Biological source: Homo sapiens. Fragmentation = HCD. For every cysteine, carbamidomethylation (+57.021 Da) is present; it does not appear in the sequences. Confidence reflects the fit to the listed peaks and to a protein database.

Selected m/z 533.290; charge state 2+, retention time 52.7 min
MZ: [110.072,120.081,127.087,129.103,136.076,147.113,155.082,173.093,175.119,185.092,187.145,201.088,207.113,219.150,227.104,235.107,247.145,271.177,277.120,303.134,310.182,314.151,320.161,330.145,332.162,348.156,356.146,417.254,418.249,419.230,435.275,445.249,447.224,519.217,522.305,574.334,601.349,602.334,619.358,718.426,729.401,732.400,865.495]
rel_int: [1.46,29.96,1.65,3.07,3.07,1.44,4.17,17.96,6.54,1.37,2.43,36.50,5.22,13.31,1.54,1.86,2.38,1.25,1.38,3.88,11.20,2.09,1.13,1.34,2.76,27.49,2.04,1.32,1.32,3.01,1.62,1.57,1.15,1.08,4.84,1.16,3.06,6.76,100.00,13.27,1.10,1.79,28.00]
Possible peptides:
1. AEFVPSFLR, 99%
Monoisotopic mass: 1064.5655 Da; Share of listed intensity explained: 91%; Organism: Homo sapiens; Observed mass: 1064.565 Da; Order not shown by the fragments: A1-E2, F7-L8
Fragment annotation: 120.081 [imm(F)], 173.093 [a2], 175.119 [y1], 185.092 [PS internal], 201.088 [b2], 207.113 [SF-CO internal], 219.150 [FV-CO internal], 235.107 [SF internal], 247.145 [FV internal], 271.177 [y2-NH3], 277.120 [EF internal], 310.182 [y5++], 314.151 [PSF-H2O internal], 320.161 [a3], 330.145 [b3-H2O], 332.162 [PSF internal], 348.156 [b3], 418.249 [y3-NH3], 419.230 [a4], 435.275 [y3], 445.249 [PSFL internal], 447.224 [b4], 522.305 [y4], 601.349 [y5-H2O], 602.334 [y5-NH3], 619.358 [y5], 718.426 [y6], 865.495 [y7]